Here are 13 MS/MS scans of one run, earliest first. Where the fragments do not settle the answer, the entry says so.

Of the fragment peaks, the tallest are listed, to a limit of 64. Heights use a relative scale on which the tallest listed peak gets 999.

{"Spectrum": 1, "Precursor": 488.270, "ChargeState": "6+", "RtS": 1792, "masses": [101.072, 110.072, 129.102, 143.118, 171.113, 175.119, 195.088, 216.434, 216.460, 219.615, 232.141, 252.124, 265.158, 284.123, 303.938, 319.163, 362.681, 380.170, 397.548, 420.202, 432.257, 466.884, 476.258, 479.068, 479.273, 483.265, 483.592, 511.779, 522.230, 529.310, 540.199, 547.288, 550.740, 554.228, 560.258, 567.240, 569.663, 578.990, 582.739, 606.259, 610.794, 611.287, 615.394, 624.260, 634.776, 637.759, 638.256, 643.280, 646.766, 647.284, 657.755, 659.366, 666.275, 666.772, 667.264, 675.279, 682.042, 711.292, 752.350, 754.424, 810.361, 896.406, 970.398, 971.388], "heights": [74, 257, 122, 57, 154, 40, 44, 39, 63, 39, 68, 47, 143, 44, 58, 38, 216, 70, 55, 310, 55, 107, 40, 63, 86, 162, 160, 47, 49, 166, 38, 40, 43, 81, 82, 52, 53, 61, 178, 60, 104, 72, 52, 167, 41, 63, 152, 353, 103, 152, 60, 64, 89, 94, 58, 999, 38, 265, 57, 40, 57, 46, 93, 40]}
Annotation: y1 (175.119), y4 (432.257), y5 (529.310), y5++ (265.158), y9++ (476.258), y10++ (511.779), y11++ (547.288), y12+++ (397.548), y19+++ (659.366), b4++ (219.615), b6++ (319.163), b16+++ (578.990), imm. Q (101.072), imm. H (110.072)
Top hit: RGHSAQIAKPIRPGQHPAASPTHPGTVR [90%]
Chemical formula: C126H206N46O35
Intensity explained: 16%
Protein match: Kinesin-1 heavy chain (Kif5b, Q61768)
Position in protein: 914-941
Likely co-fragmented peptide: IGQGHC(+57.02)VSGM(+15.99)GMGR (3+, m/z 488.22): b2 (171.113), y2 (232.141), y4 (420.202), y5 (567.240), y6 (624.260), y7 (711.292), b7 (752.350), y8 (810.361), b9 (896.406), y9 (970.398)

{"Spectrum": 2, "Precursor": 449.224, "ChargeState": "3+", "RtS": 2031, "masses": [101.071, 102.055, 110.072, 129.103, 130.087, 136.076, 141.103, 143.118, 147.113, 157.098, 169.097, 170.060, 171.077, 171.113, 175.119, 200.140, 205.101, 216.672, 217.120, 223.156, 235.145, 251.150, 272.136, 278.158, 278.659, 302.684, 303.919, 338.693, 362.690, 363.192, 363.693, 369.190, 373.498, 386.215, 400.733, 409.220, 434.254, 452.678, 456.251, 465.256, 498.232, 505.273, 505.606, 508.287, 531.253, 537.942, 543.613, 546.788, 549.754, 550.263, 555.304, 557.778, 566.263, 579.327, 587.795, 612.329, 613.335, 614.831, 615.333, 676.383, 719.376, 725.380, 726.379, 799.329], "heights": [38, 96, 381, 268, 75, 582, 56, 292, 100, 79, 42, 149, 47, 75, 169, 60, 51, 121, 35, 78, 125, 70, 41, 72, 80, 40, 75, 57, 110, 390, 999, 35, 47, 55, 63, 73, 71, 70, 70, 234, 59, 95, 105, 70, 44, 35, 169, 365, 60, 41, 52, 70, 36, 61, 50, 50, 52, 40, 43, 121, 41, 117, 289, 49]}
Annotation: y1 (175.119), y3 (434.254), y5++ (302.684), b2 (272.136), b3 (369.190), b4 (498.232), b7 (799.329), imm. E (102.055)
Top hit: RDPEEDGLMKR [90%]
Chemical formula: C54H92N18O20S
Intensity explained: 7%
Protein match: Cohesin subunit SA-2 (Stag2, O35638)
Position in protein: 440-450

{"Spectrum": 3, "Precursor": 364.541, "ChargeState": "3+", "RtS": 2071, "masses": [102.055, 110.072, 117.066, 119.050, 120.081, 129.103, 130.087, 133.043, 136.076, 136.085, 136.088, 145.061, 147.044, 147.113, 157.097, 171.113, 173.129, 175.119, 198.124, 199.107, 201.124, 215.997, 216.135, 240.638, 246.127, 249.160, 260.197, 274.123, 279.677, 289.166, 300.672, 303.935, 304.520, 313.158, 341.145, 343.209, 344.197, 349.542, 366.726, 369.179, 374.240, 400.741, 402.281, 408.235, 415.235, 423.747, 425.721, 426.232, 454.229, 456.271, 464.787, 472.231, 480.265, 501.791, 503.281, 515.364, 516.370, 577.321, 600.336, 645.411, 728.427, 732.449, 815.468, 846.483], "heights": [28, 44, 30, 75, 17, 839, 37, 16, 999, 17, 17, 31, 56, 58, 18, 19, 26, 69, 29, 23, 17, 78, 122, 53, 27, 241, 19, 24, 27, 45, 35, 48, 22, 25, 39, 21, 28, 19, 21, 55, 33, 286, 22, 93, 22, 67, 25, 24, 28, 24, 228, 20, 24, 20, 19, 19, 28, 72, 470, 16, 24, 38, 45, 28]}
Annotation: y1 (147.113), y2 (260.197), y3 (374.240), y4 (503.281), y5 (600.336), y5++ (300.672), y6 (728.427), y7 (815.468), y7++ (408.235), y1-H2O (129.103), y1-NH3 (130.087), a2 (249.160), int(IS-CO) (173.129), int(SK-H2O) (198.124), int(IS) (201.124), int(SK) (216.135), int(PEN) (341.145), int(PENL) (454.229), imm. E (102.055), imm. Y (136.076)
Top hit: YISKPENLK [99%]
Chemical formula: C50H82N12O15
Intensity explained: 63%

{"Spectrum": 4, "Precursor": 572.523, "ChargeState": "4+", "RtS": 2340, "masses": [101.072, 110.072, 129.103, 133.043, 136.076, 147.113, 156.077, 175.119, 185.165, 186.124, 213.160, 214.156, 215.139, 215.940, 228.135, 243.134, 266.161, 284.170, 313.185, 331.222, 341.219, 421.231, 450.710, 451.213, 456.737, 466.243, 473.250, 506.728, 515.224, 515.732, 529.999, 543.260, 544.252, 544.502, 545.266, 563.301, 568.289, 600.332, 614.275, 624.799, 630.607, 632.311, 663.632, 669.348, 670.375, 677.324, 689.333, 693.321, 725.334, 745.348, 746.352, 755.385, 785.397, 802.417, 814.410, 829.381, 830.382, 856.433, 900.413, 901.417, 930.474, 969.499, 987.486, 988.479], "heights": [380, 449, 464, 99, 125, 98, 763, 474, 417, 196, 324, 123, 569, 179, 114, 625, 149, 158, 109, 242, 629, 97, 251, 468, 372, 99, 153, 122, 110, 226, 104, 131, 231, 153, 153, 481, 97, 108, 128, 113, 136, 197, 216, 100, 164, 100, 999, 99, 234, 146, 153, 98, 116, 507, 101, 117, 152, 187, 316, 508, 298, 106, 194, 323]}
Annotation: y1 (175.119), y6 (755.385), y9++ (543.260), y10++ (624.799), y11++ (693.321), y15+++ (630.607), y16+++ (663.632), y17++++ (529.999), y18+++ (725.334), y18++++ (544.252), imm. Q (101.072), imm. H (110.072), imm. C(cam) (133.043), imm. Y (136.076), y18++++ iso1 (544.502)
Top hit: IGKVDC(+57.02)TQHYAVC(+57.02)SEHQVR [90%]
Chemical formula: C95H151N31O31S2
Intensity explained: 19%
Protein match: Thioredoxin domain-containing protein 5 (Txndc5, Q91W90)
Position in protein: 228-246
Likely co-fragmented peptide: IVQIGGSNAQR (2+, m/z 571.82): b2 (213.160), b3 (341.219), y6 (632.311), y7 (689.333), y8 (802.417), y9 (930.474)

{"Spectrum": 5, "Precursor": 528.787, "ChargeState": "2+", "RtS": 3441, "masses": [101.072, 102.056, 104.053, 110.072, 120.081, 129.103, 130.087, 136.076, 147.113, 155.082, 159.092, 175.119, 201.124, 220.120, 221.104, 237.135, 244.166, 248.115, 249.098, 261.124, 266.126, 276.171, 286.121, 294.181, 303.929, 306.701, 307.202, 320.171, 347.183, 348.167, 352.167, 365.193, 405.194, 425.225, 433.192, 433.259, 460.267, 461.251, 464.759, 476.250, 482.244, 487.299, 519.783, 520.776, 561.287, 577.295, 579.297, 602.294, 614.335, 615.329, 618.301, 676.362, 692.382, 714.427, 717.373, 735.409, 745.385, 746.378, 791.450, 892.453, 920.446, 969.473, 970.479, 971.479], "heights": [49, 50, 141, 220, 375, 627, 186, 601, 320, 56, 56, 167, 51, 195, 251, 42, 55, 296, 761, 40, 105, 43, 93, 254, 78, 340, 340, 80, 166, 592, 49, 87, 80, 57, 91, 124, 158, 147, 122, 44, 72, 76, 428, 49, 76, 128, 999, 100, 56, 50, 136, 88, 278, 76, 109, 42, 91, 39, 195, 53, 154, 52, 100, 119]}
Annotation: y1 (147.113), y2 (294.181), y3 (425.225), y4 (482.244), y5 (579.297), y6 (692.382), y7 (791.450), y8++ (464.759), b2 (266.126), b3 (365.193), y1-H2O (129.103), y1-NH3 (130.087), y2-H2O (276.171), b2-H2O (248.115), b2-NH3 (249.098), b3-H2O (347.183), b3-NH3 (348.167), b4-H2O (460.267), b4-NH3 (461.251), b6-NH3 (615.329), b7-H2O (745.385), b8-H2O (892.453), a1 (101.072), prec-H2O++ (519.783), int(PG) (155.082), int(HV) (237.135), int(PGM) (286.121), int(PGMF) (433.192), imm. M (104.053), imm. H (110.072), imm. F (120.081)
Top hit: QHVIPGMFK [99%]
Chemical formula: C49H77N13O11S
Intensity explained: 64%
Protein match: Cytoplasmic aconitate hydratase (Aco1, P28271)
Position in protein: 602-610

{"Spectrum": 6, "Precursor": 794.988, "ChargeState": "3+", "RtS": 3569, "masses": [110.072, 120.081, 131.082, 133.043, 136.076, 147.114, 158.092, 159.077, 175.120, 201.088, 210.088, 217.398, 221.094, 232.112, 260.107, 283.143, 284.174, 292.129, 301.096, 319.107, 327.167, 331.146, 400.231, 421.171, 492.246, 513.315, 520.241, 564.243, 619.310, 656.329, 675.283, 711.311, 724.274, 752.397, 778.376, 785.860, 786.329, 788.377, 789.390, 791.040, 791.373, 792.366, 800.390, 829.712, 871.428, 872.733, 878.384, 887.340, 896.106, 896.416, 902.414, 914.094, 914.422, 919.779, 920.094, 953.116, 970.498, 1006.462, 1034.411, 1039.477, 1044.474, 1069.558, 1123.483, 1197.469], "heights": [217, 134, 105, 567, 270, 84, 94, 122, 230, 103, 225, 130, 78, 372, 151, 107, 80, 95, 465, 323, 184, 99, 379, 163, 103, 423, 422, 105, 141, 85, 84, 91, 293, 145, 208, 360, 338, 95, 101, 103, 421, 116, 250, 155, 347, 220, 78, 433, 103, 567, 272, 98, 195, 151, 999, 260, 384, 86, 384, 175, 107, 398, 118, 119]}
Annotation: y1 (175.120), y4 (564.243), y5 (724.274), y6 (887.340), y7 (1034.411), y8 (1197.469), b11++ (675.283), y1-NH3 (158.092), imm. H (110.072), imm. F (120.081), imm. C(cam) (133.043), imm. Y (136.076)
Top hit: VNHKEEDSC(+57.02)SYFYC(+57.02)MEER [90%]
Chemical formula: C99H143N27O36S3
Intensity explained: 20%
Protein match: Murinoglobulin-1 (Mug1, P28665)
Position in protein: 413-430
Likely co-fragmented peptide: GTC(+57.02)VAAEDQRPINYC(+57.02)ETGLHNC(+57.02)DIPQR (4+, m/z 794.36): b2 (159.077), b3 (319.107), y3 (400.231), y4 (513.315), y6 (788.377), y7 (902.414), y8 (1039.477)

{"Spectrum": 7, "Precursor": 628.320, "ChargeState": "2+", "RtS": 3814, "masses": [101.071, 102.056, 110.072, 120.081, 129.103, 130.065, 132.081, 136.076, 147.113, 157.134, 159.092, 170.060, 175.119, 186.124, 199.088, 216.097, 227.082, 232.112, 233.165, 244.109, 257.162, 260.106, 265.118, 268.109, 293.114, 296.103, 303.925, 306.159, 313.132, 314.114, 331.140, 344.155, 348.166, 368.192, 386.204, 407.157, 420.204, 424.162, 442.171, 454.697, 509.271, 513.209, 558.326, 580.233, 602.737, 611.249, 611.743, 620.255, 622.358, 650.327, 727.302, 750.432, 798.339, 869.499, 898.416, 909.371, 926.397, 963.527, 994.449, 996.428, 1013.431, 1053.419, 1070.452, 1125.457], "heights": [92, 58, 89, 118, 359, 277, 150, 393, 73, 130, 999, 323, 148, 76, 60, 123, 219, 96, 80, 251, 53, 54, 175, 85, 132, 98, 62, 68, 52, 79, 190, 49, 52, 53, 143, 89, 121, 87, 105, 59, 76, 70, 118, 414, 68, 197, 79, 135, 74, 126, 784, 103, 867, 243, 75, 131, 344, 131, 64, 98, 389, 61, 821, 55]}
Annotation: y1 (147.113), y5 (509.271), y6 (622.358), y9 (963.527), b2 (293.114), b3 (407.157), y1-H2O (129.103), a2 (265.118), imm. Q (101.071), imm. E (102.056), imm. F (120.081), imm. Y (136.076)
Top hit: YENVQIAGSFK [90%]
Chemical formula: C57H86N14O18
Intensity explained: 15%
Protein match: Serine dehydratase-like (Sdsl, Q8R238)
Position in protein: 38-48
Likely co-fragmented peptide: WGSQAFC(+57.02)NMR (2+, m/z 628.77): y1 (175.119), b2 (244.109), y2 (306.159), b3 (331.140), y3 (420.204), y4 (580.233), y5 (727.302), y6 (798.339), y7 (926.397), y8 (1013.431), y9 (1070.452)

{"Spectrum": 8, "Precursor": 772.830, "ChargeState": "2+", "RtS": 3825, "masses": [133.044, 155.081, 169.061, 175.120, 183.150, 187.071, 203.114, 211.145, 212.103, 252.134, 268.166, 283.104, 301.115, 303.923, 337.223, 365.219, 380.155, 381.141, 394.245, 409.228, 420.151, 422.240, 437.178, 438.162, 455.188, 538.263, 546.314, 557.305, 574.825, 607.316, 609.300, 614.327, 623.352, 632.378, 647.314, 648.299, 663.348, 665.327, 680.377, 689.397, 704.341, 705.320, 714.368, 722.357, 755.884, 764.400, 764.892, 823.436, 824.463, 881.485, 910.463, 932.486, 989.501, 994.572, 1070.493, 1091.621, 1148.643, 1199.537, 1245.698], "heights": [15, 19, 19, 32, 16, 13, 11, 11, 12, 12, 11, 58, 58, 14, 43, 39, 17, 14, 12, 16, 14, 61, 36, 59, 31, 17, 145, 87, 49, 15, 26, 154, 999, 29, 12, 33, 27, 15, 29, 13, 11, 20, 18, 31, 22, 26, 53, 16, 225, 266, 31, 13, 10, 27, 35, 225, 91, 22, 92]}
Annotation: y1 (175.120), y4 (538.263), y5 (609.300), y7 (823.436), y8 (910.463), y9 (1070.493), y10 (1199.537), imm. C(cam) (133.044)
Top hit: GGAC(+57.02)EC(+57.02)STLAEFSR [90%]
Chemical formula: C61H97N19O24S2
Intensity explained: 6%
Protein match: Mucin-2 (Muc2, Q80Z19)
Position in protein: 258-271

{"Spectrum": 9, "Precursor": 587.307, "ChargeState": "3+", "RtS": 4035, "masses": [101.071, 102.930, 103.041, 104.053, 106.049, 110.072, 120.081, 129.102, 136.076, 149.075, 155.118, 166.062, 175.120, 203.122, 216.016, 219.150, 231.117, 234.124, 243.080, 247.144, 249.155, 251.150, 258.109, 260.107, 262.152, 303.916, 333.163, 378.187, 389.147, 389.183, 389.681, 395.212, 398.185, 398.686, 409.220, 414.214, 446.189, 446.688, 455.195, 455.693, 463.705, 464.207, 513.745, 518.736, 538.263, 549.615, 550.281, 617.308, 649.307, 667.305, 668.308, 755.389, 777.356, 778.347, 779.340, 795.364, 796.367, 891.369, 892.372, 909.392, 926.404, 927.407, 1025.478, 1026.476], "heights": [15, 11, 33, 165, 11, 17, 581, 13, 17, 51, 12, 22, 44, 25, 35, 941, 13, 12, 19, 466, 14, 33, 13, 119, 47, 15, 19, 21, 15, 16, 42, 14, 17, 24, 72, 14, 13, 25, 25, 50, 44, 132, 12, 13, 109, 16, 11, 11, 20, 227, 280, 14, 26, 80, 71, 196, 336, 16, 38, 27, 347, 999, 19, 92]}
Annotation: y10++ (617.308), y12++ (755.389), y13+++ (549.615), b2 (251.150), b3 (414.214), y1-H2O (129.102), imm. M (104.053), imm. H (110.072), imm. Y (136.076)
Top hit: IHYLLNEDIMKNEK [60%]
Likely co-fragmented peptide: FVMQEEFSR (2+, m/z 586.77): y1 (175.120), b2 (247.144), y2 (262.152), b3 (378.187), y3 (409.220), y4 (538.263), y5 (667.305), y6 (795.364), y7 (926.404), y8 (1025.478)

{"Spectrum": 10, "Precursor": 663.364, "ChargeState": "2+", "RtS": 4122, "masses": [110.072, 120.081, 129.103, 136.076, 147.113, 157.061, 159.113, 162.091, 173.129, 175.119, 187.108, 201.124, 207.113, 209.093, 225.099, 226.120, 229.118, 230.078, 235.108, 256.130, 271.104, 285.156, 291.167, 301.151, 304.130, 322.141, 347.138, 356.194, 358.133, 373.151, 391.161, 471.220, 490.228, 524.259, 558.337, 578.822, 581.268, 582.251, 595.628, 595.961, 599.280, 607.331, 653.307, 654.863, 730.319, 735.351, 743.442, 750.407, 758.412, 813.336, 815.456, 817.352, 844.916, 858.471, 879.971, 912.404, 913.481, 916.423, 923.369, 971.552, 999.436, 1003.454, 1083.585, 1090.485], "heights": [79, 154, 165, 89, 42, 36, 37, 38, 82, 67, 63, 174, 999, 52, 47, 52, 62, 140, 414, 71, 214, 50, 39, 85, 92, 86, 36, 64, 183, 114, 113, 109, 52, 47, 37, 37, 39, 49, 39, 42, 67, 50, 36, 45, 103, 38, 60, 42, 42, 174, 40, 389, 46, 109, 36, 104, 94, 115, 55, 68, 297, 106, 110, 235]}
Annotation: y1 (175.119), y6 (750.407), y7 (913.481), y9 (1083.585), b2-NH3 (226.120), prec-NH3++ (654.863), imm. Y (136.076)
Top hit: NKGIYLLYEGR [85%]
Chemical formula: C61H96N16O17
Intensity explained: 7%
Protein match: Translational activator of cytochrome c oxidase 1 (Taco1, Q8K0Z7)
Position in protein: 128-138
Likely co-fragmented peptide: SFSSVSMQLSHD (2+, m/z 662.80): b2 (235.108), y2 (271.104), b3 (322.141), y3 (358.133), y4 (471.220), y5 (599.280), y6 (730.319), y7 (817.352), y8 (916.423), y9 (1003.454), y10 (1090.485)

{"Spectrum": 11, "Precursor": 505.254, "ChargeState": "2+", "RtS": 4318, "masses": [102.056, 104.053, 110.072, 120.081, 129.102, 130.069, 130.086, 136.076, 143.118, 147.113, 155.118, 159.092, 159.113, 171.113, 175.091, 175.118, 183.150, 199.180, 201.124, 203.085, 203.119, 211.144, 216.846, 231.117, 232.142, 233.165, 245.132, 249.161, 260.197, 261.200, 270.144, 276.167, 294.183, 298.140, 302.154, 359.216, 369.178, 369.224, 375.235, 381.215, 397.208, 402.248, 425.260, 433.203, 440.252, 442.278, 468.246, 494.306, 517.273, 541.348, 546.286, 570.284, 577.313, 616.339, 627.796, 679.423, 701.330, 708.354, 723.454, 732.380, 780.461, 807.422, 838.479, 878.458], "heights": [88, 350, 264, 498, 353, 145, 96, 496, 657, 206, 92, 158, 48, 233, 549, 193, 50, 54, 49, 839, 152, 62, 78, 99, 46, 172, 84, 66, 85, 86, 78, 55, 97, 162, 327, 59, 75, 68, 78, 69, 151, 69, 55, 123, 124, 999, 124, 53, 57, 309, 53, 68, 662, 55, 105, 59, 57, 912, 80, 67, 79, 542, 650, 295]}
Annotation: y1 (175.118), y2 (276.167), y3 (375.235), y5 (577.313), y6 (708.354), y7 (807.422), y8 (878.458), b2 (203.085), b3 (302.154), a2 (175.091), imm. M (104.053)
Top hit: MAVMAMVTR [99%]
Chemical formula: C41H76N12O11S3
Intensity explained: 36%
Protein match: 5'-deoxynucleotidase HDDC2 (Hddc2, Q3SXD3)
Position in protein: 48-56

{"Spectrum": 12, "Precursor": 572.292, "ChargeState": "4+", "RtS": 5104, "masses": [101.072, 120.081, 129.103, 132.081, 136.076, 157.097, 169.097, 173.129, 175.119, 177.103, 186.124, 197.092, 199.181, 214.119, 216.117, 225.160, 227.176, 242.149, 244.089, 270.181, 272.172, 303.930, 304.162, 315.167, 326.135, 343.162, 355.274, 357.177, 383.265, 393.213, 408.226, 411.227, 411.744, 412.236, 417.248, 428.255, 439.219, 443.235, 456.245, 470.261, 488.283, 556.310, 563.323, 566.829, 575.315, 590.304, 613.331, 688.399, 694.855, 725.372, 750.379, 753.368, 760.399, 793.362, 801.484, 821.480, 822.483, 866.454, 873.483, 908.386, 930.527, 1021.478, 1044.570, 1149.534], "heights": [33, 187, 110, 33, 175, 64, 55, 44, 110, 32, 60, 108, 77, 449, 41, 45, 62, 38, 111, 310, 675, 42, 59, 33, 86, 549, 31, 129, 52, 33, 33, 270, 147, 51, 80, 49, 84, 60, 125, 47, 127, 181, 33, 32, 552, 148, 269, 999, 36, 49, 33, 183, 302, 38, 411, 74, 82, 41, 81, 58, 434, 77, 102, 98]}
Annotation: y1 (175.119), y2 (272.172), b4 (443.235), b5 (590.304), b6 (753.368), b7 (866.454), a6 (725.372), imm. Q (101.072), imm. F (120.081), imm. Y (136.076)
Top hit: RGQTFYIQIDFNRPYDPR [90%]
Chemical formula: C104H152N30O29
Intensity explained: 18%
Protein match: Coagulation factor XIII A chain (F13a1, Q8BH61)
Position in protein: 79-96
Likely co-fragmented peptide: VNEILSALER (2+, m/z 572.32): b2 (214.119), y2 (304.162), b3 (343.162), y3 (417.248), b4 (456.245), y4 (488.283), y5 (575.315), y6 (688.399), y7 (801.484), y8 (930.527), y9 (1044.570)

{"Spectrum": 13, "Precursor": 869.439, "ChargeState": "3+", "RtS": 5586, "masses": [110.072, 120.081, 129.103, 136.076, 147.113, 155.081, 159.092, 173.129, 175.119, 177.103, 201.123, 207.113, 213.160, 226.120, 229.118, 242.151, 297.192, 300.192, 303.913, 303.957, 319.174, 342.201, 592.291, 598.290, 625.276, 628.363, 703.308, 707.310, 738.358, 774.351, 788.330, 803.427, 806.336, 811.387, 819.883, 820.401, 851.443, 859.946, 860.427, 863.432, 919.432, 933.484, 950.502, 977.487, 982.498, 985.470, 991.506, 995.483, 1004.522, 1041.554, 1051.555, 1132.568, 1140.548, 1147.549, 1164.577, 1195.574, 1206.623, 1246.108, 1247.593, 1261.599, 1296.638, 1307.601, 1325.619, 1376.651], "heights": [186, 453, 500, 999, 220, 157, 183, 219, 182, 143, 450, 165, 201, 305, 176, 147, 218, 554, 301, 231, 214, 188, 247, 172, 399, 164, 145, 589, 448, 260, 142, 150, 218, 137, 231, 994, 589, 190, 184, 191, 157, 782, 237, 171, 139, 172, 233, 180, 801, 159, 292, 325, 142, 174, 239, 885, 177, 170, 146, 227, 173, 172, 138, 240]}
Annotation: y1 (147.113), y5 (625.276), y6 (738.358), y7 (851.443), y8 (950.502), y9 (1051.555), b6 (628.363), b9 (977.487), b10 (1140.548), b12 (1325.619), b18++ (991.506), y1-H2O (129.103), y8-NH3 (933.484), b12-H2O (1307.601), b15-H2O++ (819.883), b18-H2O++ (982.498), prec-H2O+++ (863.432), int(LDI) (342.201), imm. F (120.081), imm. Y (136.076)
Top hit: KTGLDIYEGYGQTETVLIC(+57.02)GNFK [90%]
Chemical formula: C116H180N28O38S
Intensity explained: 36%
Protein match: Acyl-coenzyme A synthetase ACSM3, mitochondrial (Acsm3, Q3UNX5)
Position in protein: 361-383

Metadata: Source species: Mus musculus. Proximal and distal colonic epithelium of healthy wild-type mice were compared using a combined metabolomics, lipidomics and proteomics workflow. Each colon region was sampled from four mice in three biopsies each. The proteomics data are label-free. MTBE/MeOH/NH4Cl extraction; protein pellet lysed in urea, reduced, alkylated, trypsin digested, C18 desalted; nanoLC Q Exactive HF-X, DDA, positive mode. Experimental condition: genotype: wild type; health: healthy. Digest: trypsin. Setup: Q Exactive HF-X, HCD.